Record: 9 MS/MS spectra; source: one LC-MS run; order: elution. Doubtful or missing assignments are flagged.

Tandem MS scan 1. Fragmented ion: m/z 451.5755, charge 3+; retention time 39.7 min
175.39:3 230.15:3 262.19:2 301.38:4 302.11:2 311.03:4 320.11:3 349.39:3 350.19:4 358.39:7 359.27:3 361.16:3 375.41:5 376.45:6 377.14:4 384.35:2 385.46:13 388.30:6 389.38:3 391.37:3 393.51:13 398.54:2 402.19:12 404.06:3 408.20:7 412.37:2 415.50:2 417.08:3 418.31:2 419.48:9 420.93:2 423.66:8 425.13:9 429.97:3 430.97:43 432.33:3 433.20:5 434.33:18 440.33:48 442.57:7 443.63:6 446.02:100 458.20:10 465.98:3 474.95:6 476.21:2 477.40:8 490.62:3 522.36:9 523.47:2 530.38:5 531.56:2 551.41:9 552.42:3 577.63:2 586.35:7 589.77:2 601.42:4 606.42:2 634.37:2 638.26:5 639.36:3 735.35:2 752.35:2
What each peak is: 388.30 [y3]; 551.41 [y4]; 638.26 [y5]; 752.35 [y6]; 530.38 [b3]; 601.42 [b4]; 402.19 [b6^2]; 446.02 [parent-H2O^3]; 531.56 [b3 13C]; 552.42 [y4 13C]
Call: K(+229.16)GDANSYNVR
Match probability: 70%
Other possibilities: another sequence or form (30%)

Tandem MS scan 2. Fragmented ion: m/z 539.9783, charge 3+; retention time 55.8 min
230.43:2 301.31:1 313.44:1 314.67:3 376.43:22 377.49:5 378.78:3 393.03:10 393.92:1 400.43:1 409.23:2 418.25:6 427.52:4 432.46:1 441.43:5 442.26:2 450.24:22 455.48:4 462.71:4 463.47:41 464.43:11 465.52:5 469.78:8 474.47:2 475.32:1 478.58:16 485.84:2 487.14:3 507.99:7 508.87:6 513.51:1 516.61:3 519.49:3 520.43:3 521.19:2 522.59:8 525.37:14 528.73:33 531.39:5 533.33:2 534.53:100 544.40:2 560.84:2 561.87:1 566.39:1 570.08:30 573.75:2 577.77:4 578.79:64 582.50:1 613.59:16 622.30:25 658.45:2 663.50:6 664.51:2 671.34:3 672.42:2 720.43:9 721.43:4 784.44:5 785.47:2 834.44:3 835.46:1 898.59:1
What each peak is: 376.43 [y1]; 463.47 [y2]; 534.53 [y3]; 663.50 [y4]; 720.43 [y5]; 834.44 [y6]; 474.47 [y7^2]; 455.48 [b2]; 393.03 [b5^2]; 450.24 [b6^2]; 478.58 [b7^2]; 578.79 [b9^2]; 525.37 [b3-NH3]; 427.52 [a2]; 622.30 [b10^2 or y10-H2O^2]; 377.49 [y1 13C]; 464.43 [y2 13C]; 664.51 [y4 13C]; 721.43 [y5 13C]; 835.46 [y6 13C]
Call: K(+229.16)PSELNGEASK(+229.16)
Match probability: 85%
Other possibilities: (+229.16)-KPSELNGEASK(+229.16) (5%)
Too few site-determining ions to place the modification firmly.
Theoretical neutral mass: 1616.9139 Da | Precursor error: -0.5 ppm | Backbone bonds with an ion: 8 of 10 | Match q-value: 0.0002 | Taxon: Mus musculus

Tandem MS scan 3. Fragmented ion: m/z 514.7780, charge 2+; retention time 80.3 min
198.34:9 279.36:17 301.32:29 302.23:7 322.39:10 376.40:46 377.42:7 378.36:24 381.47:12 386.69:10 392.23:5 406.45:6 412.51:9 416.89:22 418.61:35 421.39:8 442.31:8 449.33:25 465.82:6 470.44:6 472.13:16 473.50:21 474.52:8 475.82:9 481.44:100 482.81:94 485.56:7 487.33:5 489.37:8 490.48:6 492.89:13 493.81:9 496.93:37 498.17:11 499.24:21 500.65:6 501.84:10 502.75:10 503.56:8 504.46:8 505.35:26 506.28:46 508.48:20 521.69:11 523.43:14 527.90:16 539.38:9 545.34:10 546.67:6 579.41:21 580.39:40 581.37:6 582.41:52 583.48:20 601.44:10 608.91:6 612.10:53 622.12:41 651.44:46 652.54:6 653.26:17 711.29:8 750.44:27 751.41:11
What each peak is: 376.40 [y1]; 523.43 [y2]; 580.39 [y3]; 651.44 [y4]; 750.44 [y5]; 378.36 [b3]; 449.33 [b4]; 653.26 [b6]; 377.42 [y1 13C]; 581.37 [y3 13C]; 652.54 [y4 13C]; 751.41 [y5 13C]
Call: M(+15.99)MVAGFK(+229.16)
Match probability: 65%
Other possibilities: MM(+15.99)VAGFK(+229.16) (35%)
Too few site-determining ions to place the modification firmly.
Taxon: Mus musculus

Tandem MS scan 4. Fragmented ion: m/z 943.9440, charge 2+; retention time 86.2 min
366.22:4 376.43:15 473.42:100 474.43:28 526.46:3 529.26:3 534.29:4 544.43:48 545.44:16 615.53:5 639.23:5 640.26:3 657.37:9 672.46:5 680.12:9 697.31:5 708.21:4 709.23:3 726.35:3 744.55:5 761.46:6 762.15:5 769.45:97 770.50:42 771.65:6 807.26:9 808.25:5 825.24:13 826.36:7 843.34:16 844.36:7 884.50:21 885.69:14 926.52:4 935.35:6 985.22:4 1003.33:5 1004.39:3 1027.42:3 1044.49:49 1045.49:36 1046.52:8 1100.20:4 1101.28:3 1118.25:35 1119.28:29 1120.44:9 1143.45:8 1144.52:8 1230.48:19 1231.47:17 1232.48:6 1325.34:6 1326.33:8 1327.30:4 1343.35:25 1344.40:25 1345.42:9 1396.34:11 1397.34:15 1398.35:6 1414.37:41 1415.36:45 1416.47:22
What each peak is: 376.43 [y1]; 473.42 [y2]; 544.43 [y3]; 615.53 [y4]; 672.46 [y5]; 769.45 [y6]; 884.50 [y7]; 1044.49 [y8]; 1143.45 [y9]; 1230.48 [y10]; 680.12 [y11^2]; 761.46 [y12^2]; 366.22 [b3]; 529.26 [b4]; 657.37 [b5]; 843.34 [b7]; 1003.33 [b8]; 1118.25 [b9]; 1343.35 [b12]; 1414.37 [b13]; 526.46 [y3-H2O]; 1027.42 [y8-NH3]; 639.23 [b5-H2O]; 726.35 [b6-H2O]; 825.24 [b7-H2O]; 985.22 [b8-H2O]; 1325.34 [b12-H2O]; 1326.33 [b12-NH3]; 1396.34 [b13-H2O]; 474.43 [y2 13C]; 545.44 [y3 13C]; 770.50 [y6 13C]; 844.36 [b7 13C]; 885.69 [y7 13C]; 1004.39 [b8 13C]; 1045.49 [y8 13C]; 1119.28 [b9 13C]; 1231.47 [y10 13C]; 1327.30 [b12-NH3 13C]; 1344.40 [b12 13C]; 1415.36 [b13 13C]
Call: SYDYQSVC(+57.02)DPGAAPK(+229.16)
Match probability: 99%
Other possibilities: nothing close
Theoretical neutral mass: 1885.8719 Da | Precursor error: +0.8 ppm | Backbone bonds with an ion: 12 of 14 | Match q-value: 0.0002 | Taxon: Mus musculus

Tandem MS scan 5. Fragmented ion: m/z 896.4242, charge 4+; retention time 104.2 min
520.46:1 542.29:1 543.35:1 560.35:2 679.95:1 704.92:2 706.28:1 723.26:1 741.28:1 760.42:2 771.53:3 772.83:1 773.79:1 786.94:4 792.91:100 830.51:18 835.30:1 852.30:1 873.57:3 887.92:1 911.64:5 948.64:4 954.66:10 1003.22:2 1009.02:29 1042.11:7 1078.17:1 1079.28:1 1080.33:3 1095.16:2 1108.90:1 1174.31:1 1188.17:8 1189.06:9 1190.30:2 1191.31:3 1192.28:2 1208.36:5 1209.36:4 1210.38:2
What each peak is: 1188.17 [y20^2]; 830.51 [y21^3]; 1208.36 [b11]; 1191.31 [b11-NH3]; 1192.28 [b11-NH3 13C]; 1209.36 [b11 13C]
Call: SGNSDVYENEIPGGQYTNLHFQAHSM(+15.99)GLGSK(+229.16)
Match probability: 70%
Other possibilities: SGNSDVYENEIP(+15.99)GGQYTNLHFQAHSMGLGSK(+229.16) (15%)
Too few site-determining ions to place the modification firmly.

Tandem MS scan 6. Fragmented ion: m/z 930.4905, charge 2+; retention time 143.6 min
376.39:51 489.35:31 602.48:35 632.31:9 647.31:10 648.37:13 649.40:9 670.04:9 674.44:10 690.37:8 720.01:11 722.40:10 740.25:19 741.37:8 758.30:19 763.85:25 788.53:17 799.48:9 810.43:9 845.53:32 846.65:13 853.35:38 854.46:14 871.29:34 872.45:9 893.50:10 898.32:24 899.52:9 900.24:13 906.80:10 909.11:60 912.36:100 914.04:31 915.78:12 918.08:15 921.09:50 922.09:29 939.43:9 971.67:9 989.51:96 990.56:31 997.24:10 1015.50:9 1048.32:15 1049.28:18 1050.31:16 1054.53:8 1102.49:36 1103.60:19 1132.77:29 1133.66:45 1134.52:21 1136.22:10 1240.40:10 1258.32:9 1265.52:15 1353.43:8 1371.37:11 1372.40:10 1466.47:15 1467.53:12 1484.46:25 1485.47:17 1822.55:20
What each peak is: 376.39 [y1]; 489.35 [y2]; 602.48 [y3]; 788.53 [y4]; 845.53 [y5]; 989.51 [y7]; 1102.49 [y8]; 1265.52 [y9]; 758.30 [b7]; 871.29 [b8]; 1015.50 [b10]; 971.67 [y7-H2O]; 740.25 [b7-H2O]; 853.35 [b8-H2O]; 1054.53 [b11-H2O]; 1240.40 [b12-H2O]; 921.09 [parent-H2O^2]; 741.37 [b7-H2O 13C]; 846.65 [y5 13C]; 854.46 [b8-H2O 13C]; 872.45 [b8 13C]; 990.56 [y7 13C]; 1103.60 [y8 13C]
Call: GGTYDTYIGSGWLIK(+229.16)
Match probability: 99%
Other possibilities: nothing close
Theoretical neutral mass: 1858.9668 Da | Precursor error: -0.2 ppm | Backbone bonds with an ion: 8 of 14 | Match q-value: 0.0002 | Taxon: Mus musculus

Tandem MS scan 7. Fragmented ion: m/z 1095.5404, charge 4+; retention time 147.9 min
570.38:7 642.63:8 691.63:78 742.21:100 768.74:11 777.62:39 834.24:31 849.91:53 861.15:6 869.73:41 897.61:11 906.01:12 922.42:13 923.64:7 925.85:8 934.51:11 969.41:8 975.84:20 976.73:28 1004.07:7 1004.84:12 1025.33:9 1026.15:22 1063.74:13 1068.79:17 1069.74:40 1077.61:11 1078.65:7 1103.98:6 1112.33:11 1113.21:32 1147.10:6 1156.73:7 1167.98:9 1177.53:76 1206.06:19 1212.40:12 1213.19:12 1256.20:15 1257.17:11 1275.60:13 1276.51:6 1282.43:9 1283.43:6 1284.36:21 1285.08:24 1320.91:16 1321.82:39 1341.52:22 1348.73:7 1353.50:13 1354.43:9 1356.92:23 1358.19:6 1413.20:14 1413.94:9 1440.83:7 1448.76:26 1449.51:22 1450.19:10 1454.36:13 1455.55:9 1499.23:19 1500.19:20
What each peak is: 570.38 [y3]; 691.63 [y12^2]; 777.62 [y14^2]; 834.24 [y15^2]; 869.73 [y16^2]; 1177.53 [y22^2]; 1256.20 [y24^2]; 1285.08 [y25^2]; 1341.52 [y26^2]; 922.42 [b6]; 1282.43 [b9]; 1353.50 [b10]; 1356.92 [b24^2]; 1413.20 [b25^2]; 1448.76 [b26^2]; 1499.23 [b27^2]; 742.21 [y21^3 or y13^2]; 1283.43 [b9 13C]; 1354.43 [b10 13C]
Call: (+229.16)-LEEGTYSC(+57.02)LATNELGSAESSVNVALATPGEGGEDAVGHK(+229.16) isolated at M+1
Match probability: 95%
Other possibilities: nothing close
Theoretical neutral mass: 4377.1324 Da | Backbone bonds with an ion: 13 of 38 | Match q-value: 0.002 | Taxon: Mus musculus

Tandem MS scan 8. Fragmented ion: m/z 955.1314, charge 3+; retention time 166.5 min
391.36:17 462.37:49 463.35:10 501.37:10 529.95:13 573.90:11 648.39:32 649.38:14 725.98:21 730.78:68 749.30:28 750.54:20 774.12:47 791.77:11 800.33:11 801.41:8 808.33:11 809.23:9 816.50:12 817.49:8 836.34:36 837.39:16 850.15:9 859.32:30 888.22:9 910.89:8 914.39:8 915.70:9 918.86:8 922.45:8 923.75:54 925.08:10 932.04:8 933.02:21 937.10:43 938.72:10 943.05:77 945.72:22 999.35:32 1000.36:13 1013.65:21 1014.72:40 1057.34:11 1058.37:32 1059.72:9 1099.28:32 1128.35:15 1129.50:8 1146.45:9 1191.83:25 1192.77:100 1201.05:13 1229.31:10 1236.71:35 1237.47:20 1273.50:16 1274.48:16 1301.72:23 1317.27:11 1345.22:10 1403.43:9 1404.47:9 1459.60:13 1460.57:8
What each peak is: 391.36 [y3]; 462.37 [y4]; 648.39 [y5]; 749.30 [y6]; 836.34 [y7]; 999.35 [y8]; 1128.35 [y9]; 1229.31 [y10]; 1403.43 [y12]; 501.37 [b3]; 816.50 [b6]; 945.72 [b7]; 1459.60 [b11]; 730.78 [b11^2]; 774.12 [b12^2]; 1201.05 [b19^2]; 1236.71 [b20^2]; 923.75 [b15-H2O^2]; 1099.28 [b18-H2O^2]; 859.32 [y14^2 or b14-H2O^2]; 463.35 [y4 13C]; 649.38 [y5 13C]; 837.39 [y7 13C]; 1000.36 [y8 13C]; 1129.50 [y9 13C]; 1404.47 [y12 13C]; 1460.57 [b11 13C]
Call: (+229.16)-ALSPAFELSQWSSTEYSTWAESR isolated at M+1
Match probability: 99%
Other possibilities: nothing close
Theoretical neutral mass: 2861.3711 Da | Backbone bonds with an ion: 13 of 22 | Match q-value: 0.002 | Taxon: Mus musculus

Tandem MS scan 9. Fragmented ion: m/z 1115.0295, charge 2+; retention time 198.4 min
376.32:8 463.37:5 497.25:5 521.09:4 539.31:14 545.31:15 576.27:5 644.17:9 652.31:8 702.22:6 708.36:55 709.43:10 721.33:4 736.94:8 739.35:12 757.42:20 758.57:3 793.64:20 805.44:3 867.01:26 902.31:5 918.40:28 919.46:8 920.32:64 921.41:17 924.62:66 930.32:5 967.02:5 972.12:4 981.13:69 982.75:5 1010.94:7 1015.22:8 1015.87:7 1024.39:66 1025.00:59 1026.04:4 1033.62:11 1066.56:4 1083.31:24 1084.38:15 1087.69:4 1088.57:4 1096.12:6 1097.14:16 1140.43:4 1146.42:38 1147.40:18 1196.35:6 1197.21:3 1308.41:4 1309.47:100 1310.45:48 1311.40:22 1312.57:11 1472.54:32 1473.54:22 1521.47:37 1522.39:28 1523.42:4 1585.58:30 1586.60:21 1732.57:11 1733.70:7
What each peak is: 497.25 [y4]; 644.17 [y5]; 757.42 [y6]; 920.32 [y7]; 1083.31 [y8]; 1196.35 [y9]; 1521.47 [y12]; 545.31 [b3]; 708.36 [b4]; 805.44 [b5]; 918.40 [b6]; 1033.62 [b7]; 1146.42 [b8]; 1309.47 [b9]; 1472.54 [b10]; 1585.58 [b11]; 1732.57 [b12]; 902.31 [y7-H2O]; 1015.22 [b7-H2O]; 709.43 [b4 13C]; 758.57 [y6 13C]; 919.46 [b6 13C]; 921.41 [y7 13C]; 1084.38 [y8 13C]; 1147.40 [b8 13C]; 1197.21 [y9 13C]; 1310.45 [b9 13C]; 1473.54 [b10 13C]; 1522.39 [y12 13C]; 1586.60 [b11 13C]; 1733.70 [b12 13C]
Call: (+229.16)-AEDYPIDLYYLM(+15.99)DLSY
Match probability: 99%
Other possibilities: nothing close
Theoretical neutral mass: 2228.0438 Da | Precursor error: +0.3 ppm | Backbone bonds with an ion: 10 of 15 | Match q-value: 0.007 | Taxon: Mus musculus

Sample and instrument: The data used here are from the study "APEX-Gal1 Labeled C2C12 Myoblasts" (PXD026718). Species sampled: Mus musculus. Sample details: strain: C2C12; material: myoblast cells; treatment: APEX-galectin-1 proximity labeling; extract: streptavidin enrichment of biotinylated proteins. The protein sample was treated with trypsin for digestion. MS/MS on Orbitrap Fusion, fragmentation by CID. Fragment tolerance: 0.5 m/z.